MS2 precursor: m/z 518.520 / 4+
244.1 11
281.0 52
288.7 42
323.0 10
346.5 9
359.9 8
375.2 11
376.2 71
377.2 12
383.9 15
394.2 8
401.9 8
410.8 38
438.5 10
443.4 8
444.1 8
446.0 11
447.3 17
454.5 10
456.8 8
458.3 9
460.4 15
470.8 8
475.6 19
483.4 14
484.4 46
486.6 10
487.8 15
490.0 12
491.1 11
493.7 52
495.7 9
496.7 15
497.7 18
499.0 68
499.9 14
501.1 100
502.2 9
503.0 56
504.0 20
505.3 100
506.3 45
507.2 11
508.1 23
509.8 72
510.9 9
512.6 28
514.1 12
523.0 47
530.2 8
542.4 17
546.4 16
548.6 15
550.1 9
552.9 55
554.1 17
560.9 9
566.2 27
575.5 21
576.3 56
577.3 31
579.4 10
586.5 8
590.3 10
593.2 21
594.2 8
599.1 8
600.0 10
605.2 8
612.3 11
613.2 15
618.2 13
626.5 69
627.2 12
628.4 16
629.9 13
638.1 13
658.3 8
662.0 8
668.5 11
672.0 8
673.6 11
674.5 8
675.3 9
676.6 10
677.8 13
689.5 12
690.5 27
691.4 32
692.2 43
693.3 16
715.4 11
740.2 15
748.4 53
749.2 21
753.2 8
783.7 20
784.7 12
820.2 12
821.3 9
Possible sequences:
1) STGEAFVQFASQEIAEK[TMT6plex] 99%
Formula: C89[13C]4H144N21[15N]O31; Monoisotopic mass: 2070.0472 Da; Measured neutral mass: 2070.051 Da; Stretches of unproven order: S1-E4, A10-Q12, E13-I14
Peak labels: 505.3: y2, 376.2: y1, 626.5: y9++, 576.3: y3, 552.9: y8++, 748.4: b14++, 484.4: b9++, 506.3: y2 iso1, 692.2: b7 or b13++, 288.7: y3++, 410.8: b8++, 690.5: y10++, 593.2: b6, 377.2: y1 iso1, 627.2: b12++, 446.0: b5, 375.2: b4, 594.2: b6 iso1

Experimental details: This one is from Homo sapiens. Proteins were cut into peptides with trypsin. Mass spectrometer: Orbitrap Fusion. Fragmentation method: CID. The fragment scans are low resolution (about ±0.5 m/z).